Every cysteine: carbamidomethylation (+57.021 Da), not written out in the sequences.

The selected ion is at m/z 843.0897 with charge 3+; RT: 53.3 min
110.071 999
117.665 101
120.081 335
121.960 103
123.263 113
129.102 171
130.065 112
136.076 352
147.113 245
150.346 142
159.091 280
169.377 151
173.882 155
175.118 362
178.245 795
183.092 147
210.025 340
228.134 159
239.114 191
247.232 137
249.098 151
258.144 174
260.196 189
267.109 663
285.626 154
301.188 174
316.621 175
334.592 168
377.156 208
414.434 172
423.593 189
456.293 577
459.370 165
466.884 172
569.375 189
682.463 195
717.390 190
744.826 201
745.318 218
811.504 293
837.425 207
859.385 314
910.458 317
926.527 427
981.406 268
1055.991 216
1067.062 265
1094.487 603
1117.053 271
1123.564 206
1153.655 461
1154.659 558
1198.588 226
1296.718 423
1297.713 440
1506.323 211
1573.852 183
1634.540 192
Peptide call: HEQGWVDELHE[Methyl]NLDELIPAIR
How sure: 0.90
Precursor mass error: -1.2 ppm
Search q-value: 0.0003
Taxon: Prevotella intermedia
Residues the ladder does not order: H1-E2, G4-E8, P18-I20
Assigned peaks: immonium H = 110.071, immonium W = 159.091, y1 = 175.118, internal NL = 228.134, a2 = 239.114, b2-H2O = 249.098, b2 = 267.109, b3-H2O = 377.156, y4 = 456.293, y5 = 569.375, y6 = 682.463, y12++ = 717.390, b12++ = 744.826, y7 = 811.504, p-NH3+++ = 837.425, y8 = 926.527, b8 = 981.406, y18++ = 1067.062, b9 = 1094.487, y10 = 1153.655, y10 isotope = 1154.659, y11 = 1296.718, y11 isotope = 1297.713

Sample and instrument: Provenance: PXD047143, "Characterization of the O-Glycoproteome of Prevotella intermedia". The biological material was derived from Prevotella intermedia ATCC 25611 = DSM 20706. Sample details: strain: ATCC 25611. Digestion protease: trypsin. Run on Orbitrap Fusion Lumos.